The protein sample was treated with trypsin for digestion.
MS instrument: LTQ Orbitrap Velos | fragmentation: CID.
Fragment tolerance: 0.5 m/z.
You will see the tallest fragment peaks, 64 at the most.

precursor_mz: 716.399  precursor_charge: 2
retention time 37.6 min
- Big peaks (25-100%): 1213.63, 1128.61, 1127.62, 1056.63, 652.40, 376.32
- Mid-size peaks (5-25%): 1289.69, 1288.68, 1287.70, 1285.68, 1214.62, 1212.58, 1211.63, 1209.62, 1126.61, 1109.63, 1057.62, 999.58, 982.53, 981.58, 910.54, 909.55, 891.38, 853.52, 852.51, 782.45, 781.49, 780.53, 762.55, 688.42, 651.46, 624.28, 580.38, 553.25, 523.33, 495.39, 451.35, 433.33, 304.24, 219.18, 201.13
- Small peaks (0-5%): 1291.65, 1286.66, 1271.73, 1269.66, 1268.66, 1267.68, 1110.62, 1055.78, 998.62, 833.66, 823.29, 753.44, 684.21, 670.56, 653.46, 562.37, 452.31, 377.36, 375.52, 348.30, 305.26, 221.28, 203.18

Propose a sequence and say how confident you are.
(+304.21)-AFEEAEK(+304.21)
Probability correct: 99%
Close rivals: none in contention

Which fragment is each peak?
348.30 [a1], 376.32 [b1], 377.36 [b1 isotope], 433.33 [y1-18], 451.35 [y1], 452.31 [y1 isotope], 495.39 [a2], 523.33 [b2], 562.37 [y2-18], 580.38 [y2], 651.46 [y3], 652.40 [b3], 653.46 [b3 isotope], 753.44 [a4], 762.55 [y4-18], 780.53 [y4], 781.49 [b4], 782.45 [b4 isotope], 852.51 [b5], 853.52 [b5 isotope], 909.55 [y5], 910.54 [y5 isotope], 981.58 [b6], 982.53 [b6 isotope], 1056.63 [y6], 1057.62 [y6 isotope]

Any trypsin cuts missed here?
There are none.

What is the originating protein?
Transitional endoplasmic reticulum ATPase (Vcp, P46462, Rattus norvegicus), residues 289 to 295.

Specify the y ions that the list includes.
y1, y2, y3, y4, y5 and y6.